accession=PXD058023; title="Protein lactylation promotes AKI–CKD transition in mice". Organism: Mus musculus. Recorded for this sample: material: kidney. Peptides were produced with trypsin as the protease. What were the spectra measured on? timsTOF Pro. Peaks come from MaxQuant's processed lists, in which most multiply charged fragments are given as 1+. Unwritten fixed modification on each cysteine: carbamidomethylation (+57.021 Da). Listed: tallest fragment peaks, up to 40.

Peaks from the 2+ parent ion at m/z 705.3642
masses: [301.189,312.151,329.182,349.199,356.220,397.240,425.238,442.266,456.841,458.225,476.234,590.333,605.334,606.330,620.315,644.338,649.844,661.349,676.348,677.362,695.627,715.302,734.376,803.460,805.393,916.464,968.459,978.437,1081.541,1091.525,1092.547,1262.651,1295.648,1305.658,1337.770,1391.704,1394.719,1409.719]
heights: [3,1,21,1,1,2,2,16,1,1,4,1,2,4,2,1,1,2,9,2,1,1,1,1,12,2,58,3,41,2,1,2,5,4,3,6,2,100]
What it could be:
* NK(hib)IYESIEEAK: 0.90
Mods: hydroxyisobutyrylation on K2; Precursor error: +3.7 ppm; Intensity explained: 85%; Bonds covered: 5 of 10; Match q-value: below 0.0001; Taxon: Mus musculus; Neutral mass: 1408.714 Da; Stretches of unproven order: N1-K2, S6-I7, E8-K11
Peak identities: 301.189 (a2) | 312.151 (b2-NH3) | 329.182 (b2) | 425.238 (b3-NH3) | 442.266 (b3) | 458.225 (y4-H2O) | 476.234 (y4) | 605.334 (b4) | 676.348 (y6) | 734.376 (b5) | 805.393 (y7) | 916.464 (b7-H2O) | 968.459 (y8) | 1081.541 (y9) | 1409.719 (prec)